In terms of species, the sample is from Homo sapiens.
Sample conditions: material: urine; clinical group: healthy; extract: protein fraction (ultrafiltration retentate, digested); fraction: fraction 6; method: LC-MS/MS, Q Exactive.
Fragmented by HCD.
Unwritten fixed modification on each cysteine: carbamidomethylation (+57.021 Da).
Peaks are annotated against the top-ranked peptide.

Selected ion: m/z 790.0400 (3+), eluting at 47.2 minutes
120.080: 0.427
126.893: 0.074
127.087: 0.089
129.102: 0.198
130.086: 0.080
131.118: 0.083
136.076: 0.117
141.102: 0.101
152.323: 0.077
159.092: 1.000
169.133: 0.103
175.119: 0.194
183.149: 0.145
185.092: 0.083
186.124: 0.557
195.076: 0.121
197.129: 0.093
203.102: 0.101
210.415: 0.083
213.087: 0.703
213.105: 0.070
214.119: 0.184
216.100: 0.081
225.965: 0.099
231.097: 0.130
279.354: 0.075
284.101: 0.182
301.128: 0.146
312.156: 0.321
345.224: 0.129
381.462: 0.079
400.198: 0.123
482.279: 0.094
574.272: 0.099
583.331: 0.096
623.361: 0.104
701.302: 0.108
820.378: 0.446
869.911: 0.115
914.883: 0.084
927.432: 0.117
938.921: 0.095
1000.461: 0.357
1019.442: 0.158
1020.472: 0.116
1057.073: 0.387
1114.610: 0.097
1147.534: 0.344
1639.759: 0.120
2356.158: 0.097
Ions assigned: imm. F at 120.080 | imm. Y at 136.076 | imm. W at 159.092 | y1 at 175.119 | internal NV-CO at 186.124 | a2 at 203.102 | b2-H2O at 213.087 | internal NV at 214.119 | b2 at 231.097 | internal WN at 301.128 | b3-H2O at 312.156 | y3 at 345.224 | internal VWN at 400.198 | y4 at 482.279 | y9²⁺ at 574.272 | y5 at 583.331 | y13²⁺ at 820.378 | y14²⁺ at 869.911 | y8 at 1000.461 | y9 at 1147.534 | y13 at 1639.759
Leading candidate: ETVWNVYDTLFCEQTHGLR (high, 99%)
Elemental formula: C105H154N28O33S | Cleavages seen: 9 of 18 | Source protein: Lysosomal acid phosphatase (ACP2, P11117) | Taxon: Homo sapiens | Neutral mass: 2367.098 Da | Order not fixed by the main ion series: E1-T2, V3-N5, Y7-L10, C12-Q14, G17-L18